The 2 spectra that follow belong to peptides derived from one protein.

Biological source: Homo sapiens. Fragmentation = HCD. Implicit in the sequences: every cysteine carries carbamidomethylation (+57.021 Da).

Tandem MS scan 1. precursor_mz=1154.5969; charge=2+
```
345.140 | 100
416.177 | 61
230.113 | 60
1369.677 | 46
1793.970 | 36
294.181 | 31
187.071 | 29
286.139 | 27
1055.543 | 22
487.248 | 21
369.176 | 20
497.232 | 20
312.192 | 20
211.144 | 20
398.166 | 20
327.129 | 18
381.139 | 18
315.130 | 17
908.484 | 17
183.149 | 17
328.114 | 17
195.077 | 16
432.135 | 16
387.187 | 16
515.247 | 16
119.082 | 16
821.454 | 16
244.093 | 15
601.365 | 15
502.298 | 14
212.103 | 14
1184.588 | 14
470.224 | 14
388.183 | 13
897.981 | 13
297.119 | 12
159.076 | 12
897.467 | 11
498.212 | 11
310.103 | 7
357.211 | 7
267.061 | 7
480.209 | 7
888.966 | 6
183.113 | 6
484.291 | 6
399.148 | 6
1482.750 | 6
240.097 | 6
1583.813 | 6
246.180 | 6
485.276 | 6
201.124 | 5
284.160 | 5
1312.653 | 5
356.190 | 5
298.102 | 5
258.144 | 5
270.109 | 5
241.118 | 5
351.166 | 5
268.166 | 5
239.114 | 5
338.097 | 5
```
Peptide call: TQDAVPLTLGQEFSGYVQQVK 99%
Peak labels:
```
345.140 | 100 <b3+>
416.177 | 61 <b4+>
230.113 | 60 <b2+>
1369.677 | 46 <y12+>
1793.970 | 36 <y16+>
294.181 | 31 <PLT-H2O internal>
187.071 | 29 <DA internal>
286.139 | 27 <DAV internal>
1055.543 | 22 <y9+>
487.248 | 21 <a5+>
369.176 | 20 <?>
497.232 | 20 <b5-H2O+>
312.192 | 20 <PLT internal>
211.144 | 20 <PL internal>
398.166 | 20 <b4-H2O+>
327.129 | 18 <b3-H2O+>
381.139 | 18 <?>
315.130 | 17 <QDA internal>
908.484 | 17 <y8+>
183.149 | 17 <PL-CO internal>
328.114 | 17 <b3-NH3+>
195.077 | 16 <?>
432.135 | 16 <?>
387.187 | 16 <?>
515.247 | 16 <b5+>
119.082 | 16 <?>
821.454 | 16 <y7+>
244.093 | 15 <QD internal>
601.365 | 15 <y5+>
502.298 | 14 <y4+>
212.103 | 14 <b2-H2O+>
1184.588 | 14 <y10+>
470.224 | 14 <?>
388.183 | 13 <a4+>
897.981 | 13 <?>
297.119 | 12 <?>
159.076 | 12 <DA-CO internal>
897.467 | 11 <y16++>
498.212 | 11 <b5-NH3+>
310.103 | 7 <?>
357.211 | 7 <y3-NH3+>
267.061 | 7 <?>
480.209 | 7 <?>
888.966 | 6 <y16-NH3++>
183.113 | 6 <?>
484.291 | 6 <y4-H2O+>
399.148 | 6 <b4-NH3+>
1482.750 | 6 <y13+>
240.097 | 6 <?>
1583.813 | 6 <y14+>
246.180 | 6 <y2+>
485.276 | 6 <y4-NH3+>
201.124 | 5 <?>
284.160 | 5 <?>
1312.653 | 5 <y11+>
356.190 | 5 <VQQ internal>
298.102 | 5 <?>
258.144 | 5 <?>
270.109 | 5 <?>
241.118 | 5 <?>
351.166 | 5 <?>
268.166 | 5 <AVP internal>
239.114 | 5 <?>
338.097 | 5 <?>
```

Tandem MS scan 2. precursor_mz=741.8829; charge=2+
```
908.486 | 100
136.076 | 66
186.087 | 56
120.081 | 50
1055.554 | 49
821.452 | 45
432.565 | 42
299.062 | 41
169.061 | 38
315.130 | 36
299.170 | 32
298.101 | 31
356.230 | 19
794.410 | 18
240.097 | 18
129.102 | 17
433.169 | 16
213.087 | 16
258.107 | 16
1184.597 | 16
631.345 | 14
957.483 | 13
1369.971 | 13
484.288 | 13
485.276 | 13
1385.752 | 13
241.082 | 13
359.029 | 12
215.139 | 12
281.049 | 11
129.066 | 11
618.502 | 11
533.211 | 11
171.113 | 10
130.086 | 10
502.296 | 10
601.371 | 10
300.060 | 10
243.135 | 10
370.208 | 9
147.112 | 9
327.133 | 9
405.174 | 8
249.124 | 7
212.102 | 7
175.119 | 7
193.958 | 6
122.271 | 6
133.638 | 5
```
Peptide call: LGQEFSGYVQQVK 99%
Peak labels:
```
908.486 | 100 <y8+>
136.076 | 66 <immonium Y>
186.087 | 56 <GQ internal>
120.081 | 50 <immonium F>
1055.554 | 49 <y9+>
821.452 | 45 <y7+>
432.565 | 42 <?>
299.062 | 41 <?>
169.061 | 38 <?>
315.130 | 36 <GQE internal>
299.170 | 32 <b3+>
298.101 | 31 <?>
356.230 | 19 <y3-H2O+>
794.410 | 18 <?>
240.097 | 18 <QE-H2O internal>
129.102 | 17 <y1-H2O+>
433.169 | 16 <?>
213.087 | 16 <?>
258.107 | 16 <QE internal>
1184.597 | 16 <y10+>
631.345 | 14 <?>
957.483 | 13 <?>
1369.971 | 13 <?>
484.288 | 13 <y4-H2O+>
485.276 | 13 <y4-NH3+>
1385.752 | 13 <?>
241.082 | 13 <?>
359.029 | 12 <?>
215.139 | 12 <?>
281.049 | 11 <?>
129.066 | 11 <?>
618.502 | 11 <?>
533.211 | 11 <?>
171.113 | 10 <b2+>
130.086 | 10 <y1-NH3+>
502.296 | 10 <y4+>
601.371 | 10 <y5+>
300.060 | 10 <?>
243.135 | 10 <?>
370.208 | 9 <?>
147.112 | 9 <y1+>
327.133 | 9 <?>
405.174 | 8 <?>
249.124 | 7 <?>
212.102 | 7 <?>
175.119 | 7 <?>
193.958 | 6 <?>
122.271 | 6 <?>
133.638 | 5 <?>
```

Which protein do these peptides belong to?
Fumarate hydratase, mitochondrial (FH, P07954).

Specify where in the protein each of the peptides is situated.
TQDAVPLTLGQEFSGYVQQVK (236-256), LGQEFSGYVQQVK (244-256).

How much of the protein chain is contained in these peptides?
21 of 510 residues covered (4%).